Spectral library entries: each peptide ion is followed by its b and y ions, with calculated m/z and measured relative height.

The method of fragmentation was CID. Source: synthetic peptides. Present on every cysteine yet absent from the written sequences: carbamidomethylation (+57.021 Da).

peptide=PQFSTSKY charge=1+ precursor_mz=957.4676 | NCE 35
373.187 13 b3
397.208 3 y3
460.219 8 b4
498.256 6 y4
561.267 10 b5
585.288 13 y5
648.299 18 b6
732.356 30 y6
776.394 100 b7
860.415 5 y7

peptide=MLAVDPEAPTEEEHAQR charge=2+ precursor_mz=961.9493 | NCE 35
303.178 1 y2
316.169 8 b3
374.215 3 y3
415.237 3 b4
511.274 8 y4
530.264 19 b5
548.755 6 y9++
584.273 12 y10++
640.316 7 y5
648.794 1 y11++
697.321 53 y12++
754.834 17 y13++
756.360 9 b7
769.359 8 y6
804.368 9 y14++
827.397 16 b8
839.887 14 y15++
896.429 2 y16++
898.401 4 y7
999.449 3 y8
1096.502 77 y9
1154.540 2 b11
1167.539 24 y10
1283.582 1 b12
1296.582 5 y11
1393.634 100 y12
1412.625 2 b13
1508.661 19 y13
1549.684 3 b14
1607.730 2 y14
1620.721 2 b15
1678.767 1 y15
1748.780 2 b16

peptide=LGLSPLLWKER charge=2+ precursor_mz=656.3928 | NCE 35
284.197 2 b3
304.162 5 y2
371.229 8 b4
422.756 2 y6++
432.257 14 y3
468.282 2 b5
471.282 33 y7++
514.798 51 y8++
569.337 1 b10++
571.340 18 y9++
581.366 6 b6
599.851 29 y10++
618.336 28 y4
694.450 5 b7
731.420 15 y5
844.504 8 y6
880.529 5 b8
941.557 100 y7
1008.624 3 b9
1028.589 19 y8
1137.667 5 b10
1141.673 2 y9

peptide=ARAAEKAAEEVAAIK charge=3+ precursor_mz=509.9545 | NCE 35
147.113 5 y1
228.146 7 b2
260.197 12 y2
299.183 4 b3
314.182 11 b6++
331.234 15 y3
349.701 92 b7++
370.220 32 b4
380.216 3 y7++
385.219 27 b8++
402.271 24 y4
415.735 4 y8++
449.741 19 b9++
451.253 8 y9++
499.262 74 b5
501.340 38 y5
514.262 5 b10++
515.301 4 y10++
563.796 28 b11++
599.315 45 b12++
615.340 4 y12++
627.357 100 b6
630.382 69 y6
634.833 91 b13++
650.859 14 y13++
691.375 41 b14++
698.394 20 b7
759.425 81 y7
769.432 16 b8
830.462 78 y8
898.474 7 b9
901.499 34 y9
1027.517 3 b10

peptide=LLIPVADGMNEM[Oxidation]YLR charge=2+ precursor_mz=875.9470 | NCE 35
340.259 1 b3
536.381 1 b5
598.302 1 y4
607.418 2 b6
608.260 1 y10++
706.321 100 y12++
722.445 1 b7
762.863 16 y13++
841.387 3 y6
1029.449 5 y8
1144.476 5 y9
1215.513 4 y10
1411.634 15 y12

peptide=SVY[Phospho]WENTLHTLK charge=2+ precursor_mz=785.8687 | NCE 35
260.197 2 y2
356.721 1 y6++
361.245 11 y3
430.137 38 b3
498.303 19 y4
571.304 3 y9++
605.750 2 b9++
611.388 13 y5
616.217 12 b4
656.274 2 b10++
692.818 100 y10++
712.435 18 y6
742.353 7 y11++
745.259 16 b5
826.478 30 y7
859.302 4 b6
955.521 25 y8
960.350 3 b7
1073.434 3 b8
1141.600 42 y9
1210.493 19 b9
1311.541 3 b10
1384.630 14 y10
1424.625 8 b11